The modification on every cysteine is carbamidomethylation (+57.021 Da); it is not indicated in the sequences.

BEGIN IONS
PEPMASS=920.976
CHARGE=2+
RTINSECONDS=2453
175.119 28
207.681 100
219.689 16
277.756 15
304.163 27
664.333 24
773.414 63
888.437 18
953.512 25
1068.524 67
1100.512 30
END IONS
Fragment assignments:
175.12  y1
304.16  y2
773.41  y7
888.44  y8
1100.51  y10
664.33  y12²⁺
953.51  b9
1068.52  b10
Peptide matches:
1. SLLAEARPDDAVLGEER (0.90)
PTMs: none
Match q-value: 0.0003
Protein: Histidinol-phosphatase (RAM_04985, A0A9R0U6D2)
Protein's organism: Amycolatopsis mediterranei
Observed mass: 1839.937 Da

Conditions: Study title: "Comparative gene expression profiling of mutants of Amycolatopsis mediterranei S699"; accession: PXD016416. The sample is from Amycolatopsis mediterranei S699. The sample: material: cells. The digest was prepared with trypsin. Acquisition instrument: Q Exactive.